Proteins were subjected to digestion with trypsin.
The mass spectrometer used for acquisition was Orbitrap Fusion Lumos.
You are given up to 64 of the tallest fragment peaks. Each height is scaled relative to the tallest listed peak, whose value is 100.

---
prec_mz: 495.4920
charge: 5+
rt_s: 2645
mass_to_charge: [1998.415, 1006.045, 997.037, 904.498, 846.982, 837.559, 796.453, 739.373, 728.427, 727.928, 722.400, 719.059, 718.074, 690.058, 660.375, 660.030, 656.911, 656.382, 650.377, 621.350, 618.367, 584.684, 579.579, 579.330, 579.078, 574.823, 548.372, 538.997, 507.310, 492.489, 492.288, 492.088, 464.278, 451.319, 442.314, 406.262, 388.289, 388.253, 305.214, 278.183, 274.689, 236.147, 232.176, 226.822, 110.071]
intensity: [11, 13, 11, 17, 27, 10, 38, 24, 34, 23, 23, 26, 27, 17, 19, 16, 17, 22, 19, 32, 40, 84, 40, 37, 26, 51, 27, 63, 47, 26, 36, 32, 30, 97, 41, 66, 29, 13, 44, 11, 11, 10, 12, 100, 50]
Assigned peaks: y1 = 451.319, y9+++ = 584.684, b1 = 406.262, y8+++ = 538.997, imm(H) = 110.071, b2 = 507.310, tag ion = 305.214, y2++ = 442.314, y10+++ = 618.367, p-NH3^5 13C = 492.288, p-NH3^5 = 492.088, b3 = 621.350, p-NH3^5 13C2 = 492.489, b10++ = 739.373, b4 = 722.400, y11+++ = 656.382, y12+++ = 690.058
Possible identities:
1. (tmtpro)-TTNTHFRGEELK(tmtpro)K(tmtpro) - 99%
Modifications: a TMTpro tag on the N-terminus, a TMTpro tag on K12 and a TMTpro tag on K13; Molecular formula: C91[13C]21H184N24[15N]6O31; Theoretical neutral mass: 2472.4270 Da; Error: -1.4 ppm; Matched intensity: 51%; Bond coverage: 8 of 12; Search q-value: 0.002; Precursor neutral mass: 2472.424 Da; Order not fixed by the main ion series: F6-E10